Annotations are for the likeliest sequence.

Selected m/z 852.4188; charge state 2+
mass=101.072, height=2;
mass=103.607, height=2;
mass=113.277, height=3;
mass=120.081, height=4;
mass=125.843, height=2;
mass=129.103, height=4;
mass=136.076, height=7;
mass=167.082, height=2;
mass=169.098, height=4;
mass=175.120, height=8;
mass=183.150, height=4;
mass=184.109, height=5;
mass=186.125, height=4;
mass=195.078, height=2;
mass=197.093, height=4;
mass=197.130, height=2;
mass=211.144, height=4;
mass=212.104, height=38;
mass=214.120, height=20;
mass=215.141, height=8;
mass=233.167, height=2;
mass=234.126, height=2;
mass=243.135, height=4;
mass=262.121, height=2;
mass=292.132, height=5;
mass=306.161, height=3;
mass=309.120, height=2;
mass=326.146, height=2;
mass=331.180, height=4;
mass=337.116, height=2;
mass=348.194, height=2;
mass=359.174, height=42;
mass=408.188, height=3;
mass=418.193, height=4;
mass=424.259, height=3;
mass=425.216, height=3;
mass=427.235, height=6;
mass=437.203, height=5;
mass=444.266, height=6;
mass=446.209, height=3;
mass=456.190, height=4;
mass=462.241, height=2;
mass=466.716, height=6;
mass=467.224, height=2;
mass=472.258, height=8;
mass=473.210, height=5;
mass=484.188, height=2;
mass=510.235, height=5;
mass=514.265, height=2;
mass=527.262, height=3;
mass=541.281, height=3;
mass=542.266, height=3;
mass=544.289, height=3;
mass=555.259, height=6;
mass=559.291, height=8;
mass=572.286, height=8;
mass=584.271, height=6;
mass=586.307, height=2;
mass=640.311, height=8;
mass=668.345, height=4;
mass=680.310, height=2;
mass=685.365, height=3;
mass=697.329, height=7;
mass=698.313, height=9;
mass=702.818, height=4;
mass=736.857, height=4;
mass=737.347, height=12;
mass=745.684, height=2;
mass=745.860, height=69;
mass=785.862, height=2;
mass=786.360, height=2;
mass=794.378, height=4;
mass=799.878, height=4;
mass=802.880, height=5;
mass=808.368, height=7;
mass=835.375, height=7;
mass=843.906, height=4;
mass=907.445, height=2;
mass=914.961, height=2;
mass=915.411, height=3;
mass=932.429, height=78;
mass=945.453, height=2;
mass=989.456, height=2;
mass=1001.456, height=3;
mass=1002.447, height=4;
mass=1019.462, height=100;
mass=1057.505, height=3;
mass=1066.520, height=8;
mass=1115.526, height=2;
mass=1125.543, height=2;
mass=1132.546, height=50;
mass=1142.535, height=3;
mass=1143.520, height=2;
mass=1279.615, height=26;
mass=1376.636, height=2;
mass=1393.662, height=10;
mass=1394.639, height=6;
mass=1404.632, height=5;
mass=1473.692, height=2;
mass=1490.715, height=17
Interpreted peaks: y1 +R = 175.12 | y2 +M = 306.16 | y3 +M = 437.20 | y4 +F = 584.27 | y5 +N = 698.31 | y6 +H = 835.38 | y7 +P = 932.43 | y7^2 = 466.72 | y8 +S = 1019.46 | y8^2 = 510.24 | y9 +I = 1132.55 | y10 +F = 1279.62 | y10^2 = 640.31 | y11 +N = 1393.66 | y11^2 = 697.33 | y12 +P = 1490.72 | y12^2 = 745.86 | y13^2 +N = 802.88 | b2 +VN = 214.12 | b4 +PN = 425.22 | b5 +F = 572.29 | b6 +I = 685.37 | y8-H2O = 1001.46 | y9-NH3 = 1115.53 | y11-NH3 = 1376.64 | y12-NH3 = 1473.69 | y12-H2O^2 = 736.86 | y12-NH3^2 = 737.35 | b2-NH3 = 197.09 | b4-NH3 = 408.19 | b5-NH3 = 555.26 | b6-NH3 = 668.35 | a2 = 186.13 | a5 = 544.29 | prec-NH3^2 = 843.91 | internal-NP-CO = 184.11 | internal-NP = 212.10 | internal-NF-CO = 234.13 | internal-NF = 262.12 | internal-NPN = 326.15 | internal-FIS = 348.19 | internal-PNF = 359.17 | internal-NFIS = 462.24 | internal-PNFI = 472.26 | internal-PNFIS = 559.29 | immonium F = 120.08
Proposed sequence: VNPNFISPHNFMMR
Posterior probability: 0.99
Mods: none; Elemental formula: C76H114N22O19S2; Calculated mass: 1702.8072 Da; Matched intensity: 77%; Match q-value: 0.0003; Observed mass: 1702.823 Da; Residues the ladder does not order: none

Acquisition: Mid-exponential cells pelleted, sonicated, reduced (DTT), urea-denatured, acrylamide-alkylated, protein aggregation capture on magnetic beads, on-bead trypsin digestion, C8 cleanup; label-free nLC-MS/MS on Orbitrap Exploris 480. Sample conditions: material: cells; genotype: wild type; treatment: electron donor: ethanol; dose: 20 mM; medium: sulfate basal medium with cobalt and vitamin B12; time: mid-exponential phase. The proteins had been digested by trypsin. Data were collected with HCD fragmentation on Orbitrap Exploris 480.